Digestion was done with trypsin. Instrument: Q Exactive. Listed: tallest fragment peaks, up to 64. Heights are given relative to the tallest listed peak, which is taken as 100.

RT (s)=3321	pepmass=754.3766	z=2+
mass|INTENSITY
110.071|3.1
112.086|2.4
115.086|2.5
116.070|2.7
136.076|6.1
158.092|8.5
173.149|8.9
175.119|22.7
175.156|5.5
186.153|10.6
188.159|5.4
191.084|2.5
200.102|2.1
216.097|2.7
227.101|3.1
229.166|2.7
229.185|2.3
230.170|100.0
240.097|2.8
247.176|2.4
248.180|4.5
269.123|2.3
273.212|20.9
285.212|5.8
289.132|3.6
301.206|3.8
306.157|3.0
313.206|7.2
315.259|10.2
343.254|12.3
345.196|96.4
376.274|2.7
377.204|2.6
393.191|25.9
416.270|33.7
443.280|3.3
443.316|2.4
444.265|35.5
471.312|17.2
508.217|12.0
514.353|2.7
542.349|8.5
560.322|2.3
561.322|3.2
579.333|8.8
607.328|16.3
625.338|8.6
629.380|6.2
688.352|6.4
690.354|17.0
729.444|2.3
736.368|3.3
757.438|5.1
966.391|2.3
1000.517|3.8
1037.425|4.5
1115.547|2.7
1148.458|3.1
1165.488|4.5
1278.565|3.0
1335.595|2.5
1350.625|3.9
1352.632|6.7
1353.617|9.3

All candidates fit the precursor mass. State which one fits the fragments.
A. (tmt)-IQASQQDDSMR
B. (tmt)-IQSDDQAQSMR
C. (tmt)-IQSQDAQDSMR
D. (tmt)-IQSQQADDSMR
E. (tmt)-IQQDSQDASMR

Which one? A, (tmt)-IQASQQDDSMR. Series b and y, matched ions: 14 for A, 8 for B, 10 for C, 10 for D and 8 for E.

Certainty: 90%
Fragment assignments:
175.12: y1
306.16: y2
393.19: y3
508.22: y4
966.39: y8
1037.43: y9
1165.49: y10
343.25: b1
471.31: b2
542.35: b3
629.38: b4
757.44: b5
1000.52: b7
1115.55: b8
158.09: y1-NH3
289.13: y2-NH3
1148.46: y10-NH3
315.26: a1
443.32: a2
514.35: a3
729.44: a5
112.09: Imm-R-NH3
230.17: whole tag